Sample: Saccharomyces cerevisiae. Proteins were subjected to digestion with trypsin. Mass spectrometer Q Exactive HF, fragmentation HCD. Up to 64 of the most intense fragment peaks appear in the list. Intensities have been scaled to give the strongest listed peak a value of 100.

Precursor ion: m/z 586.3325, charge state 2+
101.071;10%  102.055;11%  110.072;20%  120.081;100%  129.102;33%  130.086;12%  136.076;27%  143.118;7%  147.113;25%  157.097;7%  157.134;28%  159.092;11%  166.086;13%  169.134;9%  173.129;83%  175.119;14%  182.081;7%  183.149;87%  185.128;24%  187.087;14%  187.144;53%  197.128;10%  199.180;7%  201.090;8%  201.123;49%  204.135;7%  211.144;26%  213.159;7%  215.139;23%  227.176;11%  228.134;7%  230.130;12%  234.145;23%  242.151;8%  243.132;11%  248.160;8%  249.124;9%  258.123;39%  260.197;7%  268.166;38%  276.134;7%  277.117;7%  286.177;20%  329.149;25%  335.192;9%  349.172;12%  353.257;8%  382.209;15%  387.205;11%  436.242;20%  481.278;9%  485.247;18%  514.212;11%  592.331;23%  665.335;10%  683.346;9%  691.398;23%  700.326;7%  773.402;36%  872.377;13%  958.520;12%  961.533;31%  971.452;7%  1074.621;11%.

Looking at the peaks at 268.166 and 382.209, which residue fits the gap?
The residue mass of asparagine (N) is 114.043, which matches the gap of 114.043.

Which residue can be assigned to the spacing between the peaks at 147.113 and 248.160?
Gap 101.047: threonine (T), residue mass 101.048.

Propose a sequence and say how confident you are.
PLGNVVGVTSTK
Conf.: 0.90
Alternative assignments: none close

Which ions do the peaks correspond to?
129.102 [y1-H2O], 130.086 [y1-NH3], 147.113 [y1], 183.149 [a2], 211.144 [b2], 248.160 [y2], 268.166 [b3], 335.192 [y3], 382.209 [b4], 436.242 [y4], 481.278 [b5], 592.331 [y6], 691.398 [y7], 961.533 [y10], 1074.621 [y11]